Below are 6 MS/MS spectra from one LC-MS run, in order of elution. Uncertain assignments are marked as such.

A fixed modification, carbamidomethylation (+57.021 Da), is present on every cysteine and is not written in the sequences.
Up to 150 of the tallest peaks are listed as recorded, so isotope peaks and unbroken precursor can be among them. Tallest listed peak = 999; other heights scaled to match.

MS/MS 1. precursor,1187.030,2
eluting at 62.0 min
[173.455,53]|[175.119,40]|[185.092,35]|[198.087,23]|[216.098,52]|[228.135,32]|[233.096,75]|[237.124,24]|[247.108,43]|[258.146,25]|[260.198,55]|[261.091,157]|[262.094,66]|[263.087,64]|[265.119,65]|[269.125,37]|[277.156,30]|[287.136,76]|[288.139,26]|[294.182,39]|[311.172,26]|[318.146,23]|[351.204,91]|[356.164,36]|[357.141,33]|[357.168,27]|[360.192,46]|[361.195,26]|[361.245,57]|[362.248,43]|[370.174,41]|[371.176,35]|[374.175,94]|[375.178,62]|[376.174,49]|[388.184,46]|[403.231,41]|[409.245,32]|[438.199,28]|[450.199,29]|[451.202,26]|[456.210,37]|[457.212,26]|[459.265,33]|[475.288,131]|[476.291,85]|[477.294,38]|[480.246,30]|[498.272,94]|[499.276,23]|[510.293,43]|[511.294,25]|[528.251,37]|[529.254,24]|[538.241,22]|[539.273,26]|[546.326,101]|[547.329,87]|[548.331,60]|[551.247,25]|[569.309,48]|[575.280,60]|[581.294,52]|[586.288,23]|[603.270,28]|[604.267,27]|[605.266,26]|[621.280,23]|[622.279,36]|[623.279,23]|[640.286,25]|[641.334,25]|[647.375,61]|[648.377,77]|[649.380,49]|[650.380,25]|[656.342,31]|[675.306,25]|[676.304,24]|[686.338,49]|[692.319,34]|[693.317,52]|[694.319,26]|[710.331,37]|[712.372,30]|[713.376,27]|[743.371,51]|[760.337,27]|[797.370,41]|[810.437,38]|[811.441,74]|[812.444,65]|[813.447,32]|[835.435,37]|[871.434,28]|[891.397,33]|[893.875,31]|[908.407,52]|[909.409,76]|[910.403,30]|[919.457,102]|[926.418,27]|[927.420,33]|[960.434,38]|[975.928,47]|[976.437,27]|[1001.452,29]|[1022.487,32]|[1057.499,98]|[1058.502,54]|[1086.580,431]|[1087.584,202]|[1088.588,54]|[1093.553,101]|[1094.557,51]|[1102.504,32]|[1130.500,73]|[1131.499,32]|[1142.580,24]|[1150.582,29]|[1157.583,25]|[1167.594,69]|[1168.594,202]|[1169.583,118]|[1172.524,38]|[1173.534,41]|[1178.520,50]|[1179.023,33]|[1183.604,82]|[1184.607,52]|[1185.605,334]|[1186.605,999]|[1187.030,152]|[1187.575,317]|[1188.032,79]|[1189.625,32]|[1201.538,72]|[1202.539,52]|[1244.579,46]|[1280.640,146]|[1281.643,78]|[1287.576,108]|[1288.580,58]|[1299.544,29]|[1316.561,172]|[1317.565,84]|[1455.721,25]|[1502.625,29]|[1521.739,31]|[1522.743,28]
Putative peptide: RHSSAFGSGNEAN(deam)GEQSSAFGFK
Estimated confidence: 99%
Not ruled out: none found
Peaks accounted for:
y2-NH3: 277.156
y2: 294.182
y3: 351.204
y4: 498.272
y4 iso1: 499.276
b5: 539.273
y5: 569.309
y12^2: 622.279
y6: 656.342
b6: 686.338
y8: 871.434
b18-H2O^2: 893.875
b10: 1001.452
y10: 1057.499
y10 iso1: 1058.502
a11: 1102.504
b11: 1130.500
b11 iso1: 1131.499
y11: 1172.524
y11 iso1: 1173.534
prec-NH3^2: 1178.520
prec-NH3^2 iso1: 1179.023
prec^2: 1187.030
b12: 1201.538
b12 iso1: 1202.539
b13-NH3: 1299.544
b13: 1316.561
b13 iso1: 1317.565
b15: 1502.625

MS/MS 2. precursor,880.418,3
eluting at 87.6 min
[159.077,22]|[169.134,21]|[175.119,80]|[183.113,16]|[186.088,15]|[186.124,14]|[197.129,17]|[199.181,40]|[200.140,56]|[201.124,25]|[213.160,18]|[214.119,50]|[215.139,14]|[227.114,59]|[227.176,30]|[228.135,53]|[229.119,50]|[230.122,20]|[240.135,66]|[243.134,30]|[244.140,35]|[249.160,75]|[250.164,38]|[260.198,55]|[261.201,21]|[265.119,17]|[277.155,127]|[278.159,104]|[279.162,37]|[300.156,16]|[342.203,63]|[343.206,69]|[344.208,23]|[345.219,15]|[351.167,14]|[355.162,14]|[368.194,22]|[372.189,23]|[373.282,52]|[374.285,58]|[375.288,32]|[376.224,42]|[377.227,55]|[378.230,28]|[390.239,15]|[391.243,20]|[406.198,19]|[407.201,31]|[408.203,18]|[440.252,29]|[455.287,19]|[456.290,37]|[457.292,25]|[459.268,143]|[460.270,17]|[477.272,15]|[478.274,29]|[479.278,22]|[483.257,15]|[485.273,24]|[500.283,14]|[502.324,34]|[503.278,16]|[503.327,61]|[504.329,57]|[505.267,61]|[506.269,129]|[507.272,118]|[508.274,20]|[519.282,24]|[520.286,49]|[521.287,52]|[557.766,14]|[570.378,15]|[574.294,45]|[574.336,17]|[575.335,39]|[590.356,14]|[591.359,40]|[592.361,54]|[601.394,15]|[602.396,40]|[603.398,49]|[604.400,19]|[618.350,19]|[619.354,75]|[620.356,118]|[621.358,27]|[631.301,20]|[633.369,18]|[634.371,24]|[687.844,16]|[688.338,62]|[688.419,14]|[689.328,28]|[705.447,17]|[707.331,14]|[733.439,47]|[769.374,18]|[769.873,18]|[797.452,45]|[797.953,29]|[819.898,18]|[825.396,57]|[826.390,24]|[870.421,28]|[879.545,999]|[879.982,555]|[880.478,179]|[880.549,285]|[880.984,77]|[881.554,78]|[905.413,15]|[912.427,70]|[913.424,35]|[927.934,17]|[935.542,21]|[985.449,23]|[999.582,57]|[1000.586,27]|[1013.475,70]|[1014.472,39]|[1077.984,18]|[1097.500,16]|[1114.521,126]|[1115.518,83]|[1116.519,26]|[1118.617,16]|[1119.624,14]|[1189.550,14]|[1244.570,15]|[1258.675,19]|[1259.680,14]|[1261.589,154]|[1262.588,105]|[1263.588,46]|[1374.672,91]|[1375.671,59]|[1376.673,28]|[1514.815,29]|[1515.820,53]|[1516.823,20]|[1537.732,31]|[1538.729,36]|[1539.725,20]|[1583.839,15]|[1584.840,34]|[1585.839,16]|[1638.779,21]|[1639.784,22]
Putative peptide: GTVNLNADN(deam)TTYLFTTSHNDGNLR
Estimated confidence: 98%
Not ruled out: none found
Peaks accounted for:
b2: 159.077
y1: 175.119
b3-H2O: 240.135
b4-NH3: 355.162
b4: 372.189
y4: 459.268
y4 iso1: 460.270
b5: 485.273
y10^2: 557.766
y5: 574.294
y11^2: 631.301
y12^2: 687.844
y6: 688.338
y13^2: 769.374
y13^2 iso1: 769.873
y14^2: 819.898
y7: 825.396
y15^2: 870.421
y8: 912.427
y8 iso1: 913.424
y16^2: 927.934
y17^2: 985.449
y9: 1013.475
y9 iso1: 1014.472
y19^2: 1077.984
y10-NH3: 1097.500
y10: 1114.521
y10 iso1: 1115.518
y10 iso2: 1116.519
y11-NH3: 1244.570
y11: 1261.589
y11 iso1: 1262.588
y11 iso2: 1263.588
y12: 1374.672
y12 iso1: 1375.671
y12 iso2: 1376.673
y13: 1537.732
y13 iso1: 1538.729
y13 iso2: 1539.725
y14: 1638.779
y14 iso1: 1639.784

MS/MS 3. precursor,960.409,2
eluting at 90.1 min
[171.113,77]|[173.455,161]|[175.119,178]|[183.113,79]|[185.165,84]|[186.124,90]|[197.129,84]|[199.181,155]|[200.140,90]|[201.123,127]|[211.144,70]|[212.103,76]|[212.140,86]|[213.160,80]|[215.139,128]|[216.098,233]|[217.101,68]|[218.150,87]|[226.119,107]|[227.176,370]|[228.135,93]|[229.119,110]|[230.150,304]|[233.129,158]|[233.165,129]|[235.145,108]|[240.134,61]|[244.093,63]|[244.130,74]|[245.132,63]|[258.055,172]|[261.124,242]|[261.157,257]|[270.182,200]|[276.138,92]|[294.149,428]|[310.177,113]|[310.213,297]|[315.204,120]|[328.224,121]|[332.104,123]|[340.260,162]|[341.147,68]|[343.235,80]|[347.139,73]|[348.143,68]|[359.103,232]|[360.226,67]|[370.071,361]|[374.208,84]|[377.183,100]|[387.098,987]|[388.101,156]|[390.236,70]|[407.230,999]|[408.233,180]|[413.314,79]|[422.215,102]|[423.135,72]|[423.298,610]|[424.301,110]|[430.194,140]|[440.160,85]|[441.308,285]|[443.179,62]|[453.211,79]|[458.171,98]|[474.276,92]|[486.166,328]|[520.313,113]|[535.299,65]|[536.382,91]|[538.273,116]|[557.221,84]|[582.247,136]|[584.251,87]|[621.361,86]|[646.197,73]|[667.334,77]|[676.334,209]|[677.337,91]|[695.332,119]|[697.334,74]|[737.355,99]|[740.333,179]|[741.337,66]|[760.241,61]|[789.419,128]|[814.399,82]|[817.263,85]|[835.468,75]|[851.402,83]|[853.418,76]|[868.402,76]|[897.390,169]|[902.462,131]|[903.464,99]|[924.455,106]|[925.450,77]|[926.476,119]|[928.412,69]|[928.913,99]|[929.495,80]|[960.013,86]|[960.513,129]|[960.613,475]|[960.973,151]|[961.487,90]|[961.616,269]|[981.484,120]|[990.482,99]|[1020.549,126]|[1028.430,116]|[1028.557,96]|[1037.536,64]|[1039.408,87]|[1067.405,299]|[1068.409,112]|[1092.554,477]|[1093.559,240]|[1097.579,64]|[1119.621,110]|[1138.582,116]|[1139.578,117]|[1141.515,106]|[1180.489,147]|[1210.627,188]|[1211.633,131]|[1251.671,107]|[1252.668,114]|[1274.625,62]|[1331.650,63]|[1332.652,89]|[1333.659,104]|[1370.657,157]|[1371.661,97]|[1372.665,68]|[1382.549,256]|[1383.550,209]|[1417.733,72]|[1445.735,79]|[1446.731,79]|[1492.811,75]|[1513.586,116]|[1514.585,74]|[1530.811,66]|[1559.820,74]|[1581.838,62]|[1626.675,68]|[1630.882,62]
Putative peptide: CN(-nh3)EVCGGGLHISDMIM(ox)K
Estimated confidence: 75%
Not ruled out: none found
Peaks accounted for:
int. GGL: 228.135
y2-CH4SO: 230.150
b2: 258.055
y2-H2O: 276.138
y2: 294.149
int. CGGG: 332.104
y3-CH4SO: 343.235
a3: 359.103
b3-NH3: 370.071
b3: 387.098
b3 iso1: 388.101
y3: 407.230
y3 iso1: 408.233
int. HISD: 453.211
a4: 458.171
y4-CH4SO: 474.276
b4: 486.166
y4: 538.273
b5: 646.197
y6-CH4SO: 676.334
y6-CH4SO iso1: 677.337
y6: 740.333
y6 iso1: 741.337
b7: 760.241
y7-CH4SO: 789.419
b8: 817.263
y7: 853.418
y8-CH4SO: 926.476
prec-CH4SO^2: 928.412
prec-CH4SO^2 iso1: 928.913
y8: 990.482
a10: 1039.408
b10: 1067.405
b10 iso1: 1068.409
b11: 1180.489
y12-CH4SO: 1210.627
y12-CH4SO iso1: 1211.633
y12: 1274.625
y13-CH4SO: 1370.657
y13-CH4SO iso1: 1371.661
y13-CH4SO iso2: 1372.665
b13: 1382.549
b13 iso1: 1383.550
b14: 1513.586
b14 iso1: 1514.585
b15: 1626.675

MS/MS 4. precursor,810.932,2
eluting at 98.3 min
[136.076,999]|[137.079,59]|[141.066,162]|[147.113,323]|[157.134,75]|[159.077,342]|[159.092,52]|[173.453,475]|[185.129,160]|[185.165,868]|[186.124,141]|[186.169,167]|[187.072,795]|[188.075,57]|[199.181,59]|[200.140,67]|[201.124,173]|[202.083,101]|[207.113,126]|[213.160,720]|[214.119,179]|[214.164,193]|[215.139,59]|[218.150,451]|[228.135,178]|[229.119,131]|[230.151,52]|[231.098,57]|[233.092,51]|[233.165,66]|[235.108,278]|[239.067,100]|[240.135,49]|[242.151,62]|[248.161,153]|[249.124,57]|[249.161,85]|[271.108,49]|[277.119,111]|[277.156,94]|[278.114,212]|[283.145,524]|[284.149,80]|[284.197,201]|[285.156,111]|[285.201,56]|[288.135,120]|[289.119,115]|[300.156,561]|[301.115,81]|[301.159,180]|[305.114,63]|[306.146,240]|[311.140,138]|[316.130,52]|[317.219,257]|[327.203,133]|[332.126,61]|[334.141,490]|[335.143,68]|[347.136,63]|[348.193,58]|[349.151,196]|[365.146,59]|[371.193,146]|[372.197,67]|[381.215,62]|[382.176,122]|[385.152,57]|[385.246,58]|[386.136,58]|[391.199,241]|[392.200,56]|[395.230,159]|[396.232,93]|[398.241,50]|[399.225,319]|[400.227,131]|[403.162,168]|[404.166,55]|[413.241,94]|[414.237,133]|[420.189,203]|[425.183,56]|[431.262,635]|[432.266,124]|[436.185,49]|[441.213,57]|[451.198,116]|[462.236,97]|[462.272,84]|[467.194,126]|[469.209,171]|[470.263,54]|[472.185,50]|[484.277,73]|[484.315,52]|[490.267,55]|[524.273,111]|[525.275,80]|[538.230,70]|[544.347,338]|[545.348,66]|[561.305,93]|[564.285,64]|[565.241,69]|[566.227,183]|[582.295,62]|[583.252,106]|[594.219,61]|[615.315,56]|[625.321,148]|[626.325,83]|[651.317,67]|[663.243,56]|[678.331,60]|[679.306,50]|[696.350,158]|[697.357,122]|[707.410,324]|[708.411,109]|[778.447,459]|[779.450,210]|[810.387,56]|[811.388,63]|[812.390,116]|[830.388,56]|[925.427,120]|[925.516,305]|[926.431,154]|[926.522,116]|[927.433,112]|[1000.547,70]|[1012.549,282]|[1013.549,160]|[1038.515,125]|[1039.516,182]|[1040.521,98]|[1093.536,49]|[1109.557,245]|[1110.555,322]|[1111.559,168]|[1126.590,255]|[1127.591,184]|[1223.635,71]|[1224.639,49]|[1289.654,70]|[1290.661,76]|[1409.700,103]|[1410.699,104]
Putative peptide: VLADIALNN(deam)ATEFTK
Estimated confidence: 55%
Not ruled out: VLADIALN(deam)NATEFTK (40%)
The doubt is over which residue is modified.
Peaks accounted for, taking the likeliest candidate:
y1: 147.113
a2: 185.165
a2 iso1: 186.169
b2: 213.160
b2 iso1: 214.164
y2-H2O: 230.151
y2: 248.161
b3: 284.197
b3 iso1: 285.201
int. LAD: 300.156
int. NN(deam)A: 301.115
int. LAD iso1: 301.159
int. ADIA: 371.193
int. ADIA iso1: 372.197
b4-H2O: 381.215
y3: 395.230
y3 iso1: 396.232
b4: 399.225
b4 iso1: 400.227
int. LADI: 413.241
y4: 524.273
y4 iso1: 525.275
y5: 625.321
y5 iso1: 626.325
y8: 925.427
y9: 1038.515
y10: 1109.557
y10 iso1: 1110.555
y10 iso2: 1111.559

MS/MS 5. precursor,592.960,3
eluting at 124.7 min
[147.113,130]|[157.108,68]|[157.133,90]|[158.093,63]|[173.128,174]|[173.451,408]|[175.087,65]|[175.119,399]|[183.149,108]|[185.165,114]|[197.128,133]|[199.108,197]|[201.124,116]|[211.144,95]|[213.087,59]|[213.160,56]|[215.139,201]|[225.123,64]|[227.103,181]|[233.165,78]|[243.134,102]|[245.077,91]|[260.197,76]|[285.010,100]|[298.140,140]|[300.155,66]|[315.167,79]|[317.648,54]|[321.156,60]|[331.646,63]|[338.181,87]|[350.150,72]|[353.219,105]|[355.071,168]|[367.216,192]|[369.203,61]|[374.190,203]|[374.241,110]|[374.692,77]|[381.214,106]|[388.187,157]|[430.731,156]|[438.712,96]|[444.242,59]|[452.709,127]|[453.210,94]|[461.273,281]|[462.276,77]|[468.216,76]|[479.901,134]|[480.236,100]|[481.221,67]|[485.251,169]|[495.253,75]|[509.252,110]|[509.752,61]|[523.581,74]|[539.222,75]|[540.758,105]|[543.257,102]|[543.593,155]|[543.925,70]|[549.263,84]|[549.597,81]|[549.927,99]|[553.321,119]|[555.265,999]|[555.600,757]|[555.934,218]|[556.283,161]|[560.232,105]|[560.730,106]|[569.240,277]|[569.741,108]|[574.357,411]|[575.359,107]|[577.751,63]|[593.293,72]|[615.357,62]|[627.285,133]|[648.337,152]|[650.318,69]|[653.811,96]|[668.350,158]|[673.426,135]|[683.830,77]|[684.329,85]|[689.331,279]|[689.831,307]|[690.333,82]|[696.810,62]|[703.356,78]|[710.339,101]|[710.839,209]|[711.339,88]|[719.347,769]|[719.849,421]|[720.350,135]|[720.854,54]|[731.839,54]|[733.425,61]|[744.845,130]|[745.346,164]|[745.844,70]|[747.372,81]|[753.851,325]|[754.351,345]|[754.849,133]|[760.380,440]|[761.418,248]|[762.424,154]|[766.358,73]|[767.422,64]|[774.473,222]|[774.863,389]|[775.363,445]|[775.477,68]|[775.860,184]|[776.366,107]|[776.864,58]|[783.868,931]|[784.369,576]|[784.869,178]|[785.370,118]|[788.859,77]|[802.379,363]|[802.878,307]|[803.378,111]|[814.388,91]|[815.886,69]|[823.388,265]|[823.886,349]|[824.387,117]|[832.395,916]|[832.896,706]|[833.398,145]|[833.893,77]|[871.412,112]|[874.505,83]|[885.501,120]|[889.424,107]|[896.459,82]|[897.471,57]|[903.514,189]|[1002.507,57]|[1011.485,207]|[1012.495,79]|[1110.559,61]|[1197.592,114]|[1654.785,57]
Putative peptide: no peptide assigned

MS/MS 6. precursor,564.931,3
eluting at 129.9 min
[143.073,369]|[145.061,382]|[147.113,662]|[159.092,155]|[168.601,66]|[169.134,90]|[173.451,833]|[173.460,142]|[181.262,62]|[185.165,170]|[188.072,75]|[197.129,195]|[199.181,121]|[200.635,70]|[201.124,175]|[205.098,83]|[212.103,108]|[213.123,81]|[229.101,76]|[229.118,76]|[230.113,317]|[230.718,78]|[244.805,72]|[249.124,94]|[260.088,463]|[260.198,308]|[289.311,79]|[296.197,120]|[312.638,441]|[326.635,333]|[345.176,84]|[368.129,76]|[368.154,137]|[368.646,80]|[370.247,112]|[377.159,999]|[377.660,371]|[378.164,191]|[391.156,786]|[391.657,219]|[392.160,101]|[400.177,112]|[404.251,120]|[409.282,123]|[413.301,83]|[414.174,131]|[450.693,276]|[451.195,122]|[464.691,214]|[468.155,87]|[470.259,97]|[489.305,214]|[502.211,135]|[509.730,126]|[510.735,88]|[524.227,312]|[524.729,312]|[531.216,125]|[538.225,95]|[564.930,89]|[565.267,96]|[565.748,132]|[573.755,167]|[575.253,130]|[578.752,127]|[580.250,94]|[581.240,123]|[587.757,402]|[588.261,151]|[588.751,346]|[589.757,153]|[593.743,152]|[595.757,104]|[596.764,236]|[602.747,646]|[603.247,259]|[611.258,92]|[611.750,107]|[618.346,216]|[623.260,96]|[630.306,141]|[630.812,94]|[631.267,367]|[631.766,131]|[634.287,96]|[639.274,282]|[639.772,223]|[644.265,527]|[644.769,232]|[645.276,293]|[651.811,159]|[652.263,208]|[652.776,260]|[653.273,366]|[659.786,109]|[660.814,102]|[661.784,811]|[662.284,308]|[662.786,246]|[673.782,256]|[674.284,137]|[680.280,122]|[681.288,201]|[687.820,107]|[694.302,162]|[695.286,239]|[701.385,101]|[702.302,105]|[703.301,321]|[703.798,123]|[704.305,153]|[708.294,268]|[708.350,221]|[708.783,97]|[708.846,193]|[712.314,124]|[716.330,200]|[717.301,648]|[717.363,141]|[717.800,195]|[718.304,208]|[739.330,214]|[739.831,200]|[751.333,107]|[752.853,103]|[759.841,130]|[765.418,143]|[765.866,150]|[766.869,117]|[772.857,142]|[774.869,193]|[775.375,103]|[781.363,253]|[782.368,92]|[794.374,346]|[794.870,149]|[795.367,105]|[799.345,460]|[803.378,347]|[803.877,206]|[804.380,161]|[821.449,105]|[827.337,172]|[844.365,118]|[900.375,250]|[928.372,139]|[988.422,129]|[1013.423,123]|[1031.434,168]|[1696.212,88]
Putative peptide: SGDLLQEFFETQIK and a calcium ion in place of two protons (+37.947 Da), position not fixed by the fragments
Estimated confidence: 90%
Not ruled out: none found
Peaks accounted for:
b2: 145.061
y1: 147.113
b3: 260.088
y2: 260.198
y3-H2O: 370.247
y4: 489.305
prec^3: 564.930
prec^3 iso1: 565.267
y9-NH3^2: 595.757
y5: 618.346
y10-H2O^2: 651.811
y10^2: 660.814
y11-H2O^2: 708.350
y11-H2O^2 iso1: 708.846
y11^2: 717.363
y6: 765.418
y12-H2O^2: 765.866
y12^2: 774.869
y12^2 iso1: 775.375
y13-H2O^2: 794.374
y13-H2O^2 iso1: 794.870
y13-H2O^2 iso2: 795.367
y13^2: 803.378
y13^2 iso1: 803.877
y13^2 iso2: 804.380
a8: 900.375
b8: 928.372

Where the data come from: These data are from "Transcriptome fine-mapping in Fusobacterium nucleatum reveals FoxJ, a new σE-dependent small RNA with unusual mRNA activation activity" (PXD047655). organism=Fusobacterium nucleatum subsp. nucleatum ATCC 23726. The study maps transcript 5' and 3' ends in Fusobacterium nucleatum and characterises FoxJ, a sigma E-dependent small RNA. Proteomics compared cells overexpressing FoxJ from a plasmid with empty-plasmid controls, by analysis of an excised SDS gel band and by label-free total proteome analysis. The sample: strain: ATCC 23726; material: cells; genome: NZ_CP028109.1. The digestion used trypsin. The mass spectrometer used was Orbitrap Fusion, with HCD as the fragmentation method.